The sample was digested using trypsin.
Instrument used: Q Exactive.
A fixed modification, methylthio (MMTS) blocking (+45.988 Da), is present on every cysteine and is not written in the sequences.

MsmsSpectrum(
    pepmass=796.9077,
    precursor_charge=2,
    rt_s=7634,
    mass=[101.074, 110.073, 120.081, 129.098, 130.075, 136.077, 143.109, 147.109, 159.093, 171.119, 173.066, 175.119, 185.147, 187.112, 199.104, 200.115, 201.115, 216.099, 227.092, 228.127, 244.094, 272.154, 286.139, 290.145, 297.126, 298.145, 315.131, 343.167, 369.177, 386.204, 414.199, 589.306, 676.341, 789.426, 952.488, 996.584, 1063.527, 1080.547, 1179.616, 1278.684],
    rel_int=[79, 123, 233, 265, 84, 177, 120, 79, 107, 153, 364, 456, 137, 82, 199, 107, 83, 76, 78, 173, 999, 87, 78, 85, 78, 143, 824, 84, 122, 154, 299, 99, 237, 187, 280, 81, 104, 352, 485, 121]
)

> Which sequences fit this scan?
DGAAVVQYLSWLDR (firm, 99%)

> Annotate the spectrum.
Imm-Y (136.077); Imm-W (159.093); y1 (175.119); a3 (216.099); b3 (244.094); y2 (290.145); b4 (315.131); y3-17 (386.204); b5 (414.199); y4 (589.306); y5 (676.341); y6 (789.426); y7 (952.488); y8-17 (1063.527); y8 (1080.547); y9 (1179.616); y10 (1278.684)

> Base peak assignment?
m/z 244.094 is labelled b3, which refers to the first 3 residues (DGA), charge 1+.

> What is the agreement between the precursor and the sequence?
+0.9 ppm, based on a calculated m/z of 796.9070.

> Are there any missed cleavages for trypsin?
Missed sites: 0.